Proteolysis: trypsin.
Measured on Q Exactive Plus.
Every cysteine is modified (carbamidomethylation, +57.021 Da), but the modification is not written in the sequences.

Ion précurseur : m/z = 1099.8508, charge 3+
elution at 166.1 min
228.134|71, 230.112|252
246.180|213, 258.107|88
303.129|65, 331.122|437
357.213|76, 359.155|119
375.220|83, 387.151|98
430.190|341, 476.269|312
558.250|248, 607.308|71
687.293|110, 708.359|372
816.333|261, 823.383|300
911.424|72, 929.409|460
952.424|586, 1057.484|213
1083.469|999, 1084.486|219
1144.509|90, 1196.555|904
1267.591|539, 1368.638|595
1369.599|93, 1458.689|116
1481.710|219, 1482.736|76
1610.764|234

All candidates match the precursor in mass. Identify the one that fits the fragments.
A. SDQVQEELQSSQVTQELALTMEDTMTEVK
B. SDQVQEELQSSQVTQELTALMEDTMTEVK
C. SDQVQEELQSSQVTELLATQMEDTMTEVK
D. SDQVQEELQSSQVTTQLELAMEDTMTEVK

The answer is SDQVQEELQSSQVTQELTALMEDTMTEVK, option B.

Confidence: 99%
Annotated peaks:
ion	m/z
QV internal	228.134
TQ internal	230.112
y2+	246.180
QE internal	258.107
a3+	303.129
b3+	331.122
y3-H2O+	357.213
TQE internal	359.155
y3+	375.220
QEE internal	387.151
b4+	430.190
y4+	476.269
b5+	558.250
y5+	607.308
b6+	687.293
y6+	708.359
b7+	816.333
y7+	823.383
b8-H2O+	911.424
b8+	929.409
y8+	952.424
b9+	1057.484
y9+	1083.469
b10+	1144.509
y10+	1196.555
y11+	1267.591
y12+	1368.638
b13+	1458.689
y13+	1481.710
y14+	1610.764